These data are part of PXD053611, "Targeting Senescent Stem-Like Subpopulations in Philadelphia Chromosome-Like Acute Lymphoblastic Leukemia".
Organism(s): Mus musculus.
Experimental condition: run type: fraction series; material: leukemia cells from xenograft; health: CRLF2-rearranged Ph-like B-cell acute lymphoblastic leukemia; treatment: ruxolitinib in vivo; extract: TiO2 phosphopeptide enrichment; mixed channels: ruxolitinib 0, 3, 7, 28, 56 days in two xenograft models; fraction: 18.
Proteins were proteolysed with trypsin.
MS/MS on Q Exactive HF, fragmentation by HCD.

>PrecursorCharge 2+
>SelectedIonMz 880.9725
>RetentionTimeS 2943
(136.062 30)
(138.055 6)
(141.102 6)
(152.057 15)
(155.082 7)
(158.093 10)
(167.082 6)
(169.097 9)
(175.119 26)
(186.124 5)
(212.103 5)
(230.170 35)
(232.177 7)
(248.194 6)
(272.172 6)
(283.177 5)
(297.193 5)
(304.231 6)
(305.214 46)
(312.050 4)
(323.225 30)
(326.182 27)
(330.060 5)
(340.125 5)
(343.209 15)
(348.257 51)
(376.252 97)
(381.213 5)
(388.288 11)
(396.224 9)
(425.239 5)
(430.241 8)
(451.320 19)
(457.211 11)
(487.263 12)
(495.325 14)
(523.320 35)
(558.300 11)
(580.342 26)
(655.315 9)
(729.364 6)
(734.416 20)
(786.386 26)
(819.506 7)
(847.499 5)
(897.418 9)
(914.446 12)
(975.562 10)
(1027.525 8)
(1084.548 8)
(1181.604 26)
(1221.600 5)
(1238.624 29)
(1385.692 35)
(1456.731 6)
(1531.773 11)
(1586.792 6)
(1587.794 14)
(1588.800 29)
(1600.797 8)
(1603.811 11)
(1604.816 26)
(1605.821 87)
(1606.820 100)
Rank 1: [TMTpro]-AFGPGLQGGNAGSPAR
Est. probability: 99%
Other contenders: none
Modified residues: a TMTpro tag on the N-terminus; Elemental formula: C70[13C]7H122N22[15N]2O23; Calculated monoisotopic mass: 1759.9290 Da; Mass error: +0.8 ppm; Organism: Mus musculus; Precursor neutral mass: 1759.930 Da
Interpreted peaks:
175.119 y1
343.209 y3
430.241 y4
487.263 y5
558.300 y6
729.364 y8
786.386 y9
914.446 y10
1027.525 y11
1084.548 y12
1181.604 y13
1238.624 y14
1385.692 y15
376.252 b1
523.320 b2
580.342 b3
734.416 b5
847.499 b6
975.562 b7
158.093 y1-17
326.182 y3-17
655.315 y7-17
897.418 y10-17
1221.600 y14-17
348.257 a1
495.325 a2
819.506 a6
141.102 int(PA-28)
155.082 int(GP)
169.097 int(PA)
212.103 int(GPG)
396.224 int(PGLQ)
305.214 whole tag